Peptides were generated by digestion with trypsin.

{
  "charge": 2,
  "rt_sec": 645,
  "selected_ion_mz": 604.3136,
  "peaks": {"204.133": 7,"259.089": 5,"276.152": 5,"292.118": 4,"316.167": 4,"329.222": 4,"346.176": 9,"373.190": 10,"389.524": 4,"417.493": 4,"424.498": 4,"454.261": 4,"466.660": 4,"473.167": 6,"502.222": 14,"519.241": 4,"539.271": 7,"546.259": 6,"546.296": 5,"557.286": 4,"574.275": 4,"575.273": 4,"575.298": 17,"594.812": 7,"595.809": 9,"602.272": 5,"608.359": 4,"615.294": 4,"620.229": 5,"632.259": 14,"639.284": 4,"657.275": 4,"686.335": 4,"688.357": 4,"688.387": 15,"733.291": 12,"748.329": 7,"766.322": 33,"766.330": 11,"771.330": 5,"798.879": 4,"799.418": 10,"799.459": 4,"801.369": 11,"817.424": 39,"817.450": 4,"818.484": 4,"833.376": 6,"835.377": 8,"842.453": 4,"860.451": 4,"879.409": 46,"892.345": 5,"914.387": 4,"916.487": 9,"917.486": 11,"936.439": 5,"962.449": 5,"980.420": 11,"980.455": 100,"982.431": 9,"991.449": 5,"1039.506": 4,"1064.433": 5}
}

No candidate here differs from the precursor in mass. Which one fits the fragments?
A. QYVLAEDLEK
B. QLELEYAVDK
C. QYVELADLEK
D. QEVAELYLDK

Which one? C, QYVELADLEK.

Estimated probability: 99%
Annotation: {"y2": 276.152, "y5": 575.298, "y6": 688.387, "y7": 817.424, "y8": 916.487, "y5-H2O": 557.286, "y7-H2O": 799.418, "b3-H2O": 373.190, "b4-H2O": 502.222, "b6-H2O": 686.335, "b7-H2O": 801.369, "y8+i": 917.486}